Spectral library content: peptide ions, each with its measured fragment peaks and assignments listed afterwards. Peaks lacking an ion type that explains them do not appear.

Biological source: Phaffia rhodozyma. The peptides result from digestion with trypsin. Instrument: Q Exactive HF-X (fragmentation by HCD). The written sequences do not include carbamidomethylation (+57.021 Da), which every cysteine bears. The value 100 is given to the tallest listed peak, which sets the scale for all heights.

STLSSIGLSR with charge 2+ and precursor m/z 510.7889
161.092 23 a2
171.076 17 b2-H2O
173.128 43 internal LS-CO
175.119 28 y1
187.144 19 internal TL-CO
189.087 34 b2
197.128 6 internal TL-H2O
201.123 18 internal LS
215.139 8 internal TL
245.124 6 y2-NH3
262.151 5 y2
284.160 30 b3-H2O
302.171 5 b3
432.256 45 y4
545.340 22 y5
632.372 50 y6
701.390 5 y7-H2O
719.405 100 y7
832.487 48 y8
Probability: 0.99

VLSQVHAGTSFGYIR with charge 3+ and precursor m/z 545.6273
110.071 33 imm(H)
120.081 21 imm(F)
136.075 10 imm(Y)
173.128 18 internal LS-CO
175.119 23 y1
185.165 100 a2
201.123 12 internal LS
209.103 11 internal HA
213.159 29 b2
216.098 36 internal SQ
237.134 11 internal VH
315.166 7 internal SQV
452.225 15 internal SQVH
508.287 18 y4
554.780 59 y10++
604.315 10 y11++
655.355 7 y5
659.336 5 y12-H2O++
702.854 8 y13-H2O++
711.859 47 y13++
742.387 12 y6
759.394 6 y14-H2O++
759.896 8 y14-H2O++ 13C
768.402 18 y14++
843.434 7 y7
900.456 57 y8
971.493 58 y9
1108.551 35 y10
1207.617 8 y11
Probability: 0.99

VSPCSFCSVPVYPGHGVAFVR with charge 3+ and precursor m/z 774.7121
110.071 12 imm(H)
120.081 39 imm(F)
136.076 67 imm(Y)
159.113 15 a2
169.133 15 internal VP-CO
175.119 10 y1
185.092 7 internal SP
187.108 11 b2
197.128 25 internal VP
230.096 20 internal PC-CO
258.090 36 internal PC
345.122 17 internal SPC
360.192 17 internal PVY
377.127 7 internal CSF-H2O
393.224 22 y7++
395.137 8 internal CSF
470.261 67 y9++
492.190 9 internal PCSF
492.292 7 y4
551.793 36 y10++
648.382 26 y6
649.853 61 y12++
652.222 8 internal PCSFC
712.675 31 y19+++
713.010 46 y19+++ 13C
739.251 8 internal PCSFCS
785.441 9 y7
820.309 14 b7-H2O
838.320 25 b7
842.463 11 y8
939.516 100 y9
1102.580 20 y10
1298.700 63 y12
Probability: 0.99

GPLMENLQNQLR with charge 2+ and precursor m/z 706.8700
127.087 39 a2
155.081 100 b2
175.119 39 y1
183.149 11 internal PL-CO
211.144 11 internal PL
240.171 27 a3
250.155 7 b3-H2O
261.090 7 internal ME
268.165 76 b3
288.203 11 y2
371.210 9 a4
399.205 11 b4
416.261 8 y3
471.227 7 internal PLME
528.249 9 b5
530.304 31 y4
621.324 7 y10-NH3++
625.264 9 b6-NH3
641.335 10 y5-NH3
658.363 55 y5
771.447 40 y6
885.489 61 y7
996.520 8 y8-H2O
997.507 9 y8-NH3
1014.532 93 y8
1145.573 70 y9
1258.656 18 y10
Probability: 0.99

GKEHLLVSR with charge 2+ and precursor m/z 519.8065
110.071 17 imm(H)
112.087 16 imm(R-NH3)
158.092 14 y1-NH3
175.119 100 y1
186.124 37 b2
262.151 20 y2
297.156 15 b3-H2O
315.162 19 b3
361.218 23 y3
362.726 41 y6++
418.243 18 y7-H2O++
424.230 15 a4
427.247 22 y7++
452.225 16 b4
474.304 78 y4
565.311 16 b5
587.387 78 y5
724.446 81 y6
853.490 49 y7
Probability: 0.99